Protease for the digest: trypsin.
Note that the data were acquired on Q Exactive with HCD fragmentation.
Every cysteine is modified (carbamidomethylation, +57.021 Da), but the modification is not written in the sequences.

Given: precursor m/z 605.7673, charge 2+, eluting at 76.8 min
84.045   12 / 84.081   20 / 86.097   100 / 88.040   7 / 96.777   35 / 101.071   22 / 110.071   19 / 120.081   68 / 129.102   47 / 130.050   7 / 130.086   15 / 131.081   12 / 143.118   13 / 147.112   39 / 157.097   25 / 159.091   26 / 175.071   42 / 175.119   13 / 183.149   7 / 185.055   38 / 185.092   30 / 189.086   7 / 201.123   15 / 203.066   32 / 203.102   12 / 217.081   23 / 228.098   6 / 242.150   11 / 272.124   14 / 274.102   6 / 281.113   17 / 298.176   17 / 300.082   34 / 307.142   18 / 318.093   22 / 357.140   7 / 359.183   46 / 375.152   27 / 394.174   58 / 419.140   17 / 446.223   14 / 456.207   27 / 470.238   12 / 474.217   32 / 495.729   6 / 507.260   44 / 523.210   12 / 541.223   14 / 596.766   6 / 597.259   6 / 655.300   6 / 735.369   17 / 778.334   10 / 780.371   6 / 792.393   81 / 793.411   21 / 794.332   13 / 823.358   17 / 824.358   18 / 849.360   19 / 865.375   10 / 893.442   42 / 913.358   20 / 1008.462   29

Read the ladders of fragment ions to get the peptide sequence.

The neutral mass calculated from the precursor m/z 605.7673 and charge 2+ is 1209.520 Da.

The y series goes from the C-terminus, and its starting value is water plus a proton (19.018):
y1 147.112: +128.094 = K
y2 307.142: +160.030 = C(+57.02)
y3 394.174: +87.032 = S
y4 507.260: +113.086 = L/I
y6 735.369: +228.109 = a gap that may be D + L/I, or E + V, or M + P (this step gives no order)
y7 792.393: +57.024 = G
y8 893.442: +101.049 = T
y9 1008.462: +115.020 = D
Subtract the last y ion from the whole peptide (MH+): 202.07 = a gap that may be A + M, or D + S (this step gives no order)

b ladder as read from the N-terminus, with a proton (1.007) as the base:
b2 203.066: +202.059 = a gap that may be A + M, or D + S (this step gives no order)
b3 318.093: +115.027 = D
b4 419.140: +101.047 = T

Putting the steps together: <202.059>DTG<228.109>LSCK. This is not a full sequence. L is written for L/I.

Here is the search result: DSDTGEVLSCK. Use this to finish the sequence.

Gap 202.059 -> DS (202.059)
Gap 228.109 -> EV (228.111)
The whole peptide comes to 1209.518 Da, against 1209.520 measured.

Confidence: very strong
Marked peaks:
- immonium E-H2O, 84.045
- immonium K-NH3, 84.081
- immonium L/I, 86.097
- a1, 88.040
- y1-H2O, 129.102
- y1-NH3, 130.086
- y1, 147.112
- a2, 175.071
- b2-H2O, 185.055
- int(DT-CO), 189.086
- int(LS), 201.123
- b2, 203.066
- int(DT), 217.081
- int(DTG), 274.102
- b3-H2O, 300.082
- y2, 307.142
- b3, 318.093
- y6-H2O(2+), 359.183
- y3, 394.174
- b4, 419.140
- y9-H2O(2+), 495.729
- y4, 507.260
- p-H2O(2+), 596.766
- y6, 735.369
- y7, 792.393
- y8, 893.442
- y9, 1008.462